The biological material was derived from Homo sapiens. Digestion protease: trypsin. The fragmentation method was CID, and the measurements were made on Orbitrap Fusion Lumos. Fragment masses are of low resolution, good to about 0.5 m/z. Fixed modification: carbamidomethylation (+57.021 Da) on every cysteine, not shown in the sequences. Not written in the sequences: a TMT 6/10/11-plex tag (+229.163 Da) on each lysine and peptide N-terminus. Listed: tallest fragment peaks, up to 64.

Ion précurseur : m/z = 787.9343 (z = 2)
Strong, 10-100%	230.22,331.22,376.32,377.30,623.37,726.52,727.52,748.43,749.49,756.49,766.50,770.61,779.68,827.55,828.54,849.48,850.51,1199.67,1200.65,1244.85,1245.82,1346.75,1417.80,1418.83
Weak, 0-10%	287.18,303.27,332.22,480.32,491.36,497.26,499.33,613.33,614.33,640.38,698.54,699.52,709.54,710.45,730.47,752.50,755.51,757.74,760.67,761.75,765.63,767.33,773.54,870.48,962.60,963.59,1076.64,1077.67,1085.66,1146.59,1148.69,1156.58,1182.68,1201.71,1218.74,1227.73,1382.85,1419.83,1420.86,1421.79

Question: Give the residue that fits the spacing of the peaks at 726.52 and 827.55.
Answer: The spacing comes out at 101.03. That corresponds to threonine (T), residue mass 101.05.

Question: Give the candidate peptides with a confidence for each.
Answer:
1) TPANLTPCDK	0.99

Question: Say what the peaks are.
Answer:
748.43,y4
376.32,y1
331.22,b1
827.55,b6
1244.85,y9
726.52,b5
849.48,y5
1199.67,b9
377.30,y1 iso1
613.33,b4
303.27,a1
499.33,b3
962.60,y6
709.54,b5-NH3
1182.68,b9-NH3
491.36,y2
698.54,a5
730.47,y4-H2O
1227.73,y9-NH3
1076.64,y7

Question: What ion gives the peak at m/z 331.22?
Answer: You are looking at b1 at m/z 331.22, which corresponds to the first residue (T), charge 1+.

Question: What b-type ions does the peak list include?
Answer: b1, b3, b4, b5, b6 and b9.